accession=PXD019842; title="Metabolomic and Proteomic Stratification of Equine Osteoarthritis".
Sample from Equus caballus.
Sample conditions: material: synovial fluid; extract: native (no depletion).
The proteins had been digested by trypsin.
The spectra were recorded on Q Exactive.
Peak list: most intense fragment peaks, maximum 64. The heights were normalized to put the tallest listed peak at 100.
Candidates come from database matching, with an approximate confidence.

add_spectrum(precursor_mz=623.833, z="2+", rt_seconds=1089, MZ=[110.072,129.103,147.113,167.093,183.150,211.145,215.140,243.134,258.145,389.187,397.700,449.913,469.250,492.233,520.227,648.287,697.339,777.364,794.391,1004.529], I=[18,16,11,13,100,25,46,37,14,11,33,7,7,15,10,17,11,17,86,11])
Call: IEPIPNNH(+57.02)QK (medium, 75%)
Measured neutral mass: 1245.651 Da
Explained peaks: internal-PI-CO 183.150, y6 794.391, a2 215.140, b2 243.134, y6^2+ 397.700, internal-PI 211.145, imm. H 110.072, internal-PNNH(+57.02)Q 648.287, y6-NH3 777.364, y1-H2O 129.103, y2-NH3 258.145, y1 147.113, y8 1004.529, y5 697.339, y6-NH3^2+ 389.187, internal-PNNH(+57.02) 520.227, y3 469.250